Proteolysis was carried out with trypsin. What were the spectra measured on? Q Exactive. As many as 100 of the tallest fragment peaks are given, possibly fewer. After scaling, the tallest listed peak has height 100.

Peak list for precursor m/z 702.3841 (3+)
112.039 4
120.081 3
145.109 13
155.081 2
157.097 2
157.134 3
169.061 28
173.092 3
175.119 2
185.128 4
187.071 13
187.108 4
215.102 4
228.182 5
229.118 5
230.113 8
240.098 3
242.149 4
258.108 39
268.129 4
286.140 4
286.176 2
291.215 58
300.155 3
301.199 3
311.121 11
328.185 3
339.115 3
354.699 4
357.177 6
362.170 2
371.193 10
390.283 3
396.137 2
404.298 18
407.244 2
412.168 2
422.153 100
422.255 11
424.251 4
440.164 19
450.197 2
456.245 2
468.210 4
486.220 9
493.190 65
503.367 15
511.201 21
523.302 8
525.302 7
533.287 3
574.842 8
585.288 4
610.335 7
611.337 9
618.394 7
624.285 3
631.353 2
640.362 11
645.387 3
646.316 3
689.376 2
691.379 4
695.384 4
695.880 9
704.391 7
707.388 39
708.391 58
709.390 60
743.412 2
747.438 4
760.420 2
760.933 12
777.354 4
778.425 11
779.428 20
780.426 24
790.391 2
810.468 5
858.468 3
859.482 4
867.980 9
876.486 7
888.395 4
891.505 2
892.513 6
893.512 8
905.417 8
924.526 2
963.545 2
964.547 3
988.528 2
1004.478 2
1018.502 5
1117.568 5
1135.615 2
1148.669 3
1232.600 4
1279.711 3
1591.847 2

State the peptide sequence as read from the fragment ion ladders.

For precursor m/z 702.3841 and charge 3+: neutral mass 2104.130 Da.

Stepping through the y ions from the C-terminus, beginning from water plus a proton (19.018):
y1 291.215: +272.197 = K(+144.10)
y2 404.298: +113.083 = L/I
y3 503.367: +99.069 = V
y4 618.394: +115.027 = D
y5 747.438: +129.044 = E
y6 876.486: +129.048 = E
y7 1148.669: +272.183 = K(+144.10)
y8 1279.711: +131.042 = M
From the last y ion up to MH+: 825.43 = residues left unassigned

b ladder, starting at 1.007 for a proton, read from the N-terminus:
b 187.071: +186.064 = a gap that could be W, or A + D, or E + G
b 258.108: +71.037 = A
b 371.193: +113.085 = L/I
b 486.220: +115.027 = D
b 585.288: +99.068 = V

Joining the ladders at b 585.288 and y 1279.711: 241.15 = a gap that could be L/I + Q

Result: <186.064>ALDV<241.15>MK[+144.1021]EEDVLK[+144.1021], incomplete where a mass is shown. L is written for L/I.

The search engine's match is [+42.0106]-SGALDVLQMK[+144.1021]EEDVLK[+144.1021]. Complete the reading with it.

Gap 186.064 -> [+42.0106]-SG (186.064)
Gap 241.15 -> LQ (241.143)
Peptide mass: 2104.133 Da (calculated).

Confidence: firm
Ions assigned: 291.22 (y1 +K[+144.1021]); 404.30 (y2 +L); 503.37 (y3 +V); 618.39 (y4 +D); 747.44 (y5 +E); 876.49 (y6 +E); 1148.67 (y7 +K[+144.1021]); 574.84 (y7(2+)); 1279.71 (y8 +M); 640.36 (y8(2+)); 704.39 (y9(2+) +Q); 760.93 (y10(2+) +L); 810.47 (y11(2+) +V); 867.98 (y12(2+) +D); 924.53 (y13(2+) +L); 187.07 (b2 +[+42.0106]-SG); 258.11 (b3 +A); 371.19 (b4 +L); 486.22 (b5 +D); 585.29 (b6 +V); 858.47 (y6-18); 631.35 (y8-18(2+)); 695.38 (y9-18(2+)); 695.88 (y9-17(2+)); 169.06 (b2-18); 240.10 (b3-18); 468.21 (b5-18); 230.11 (a3); 242.15 (int GAL); 300.16 (int ALD); 328.19 (int LDV); 357.18 (int GALD); 456.25 (int DVLQ); 533.29 (int MK[+144.1021]E); 645.39 (int LQMK[+144.1021]); 646.32 (int K[+144.1021]EED); 145.11 (intact tag)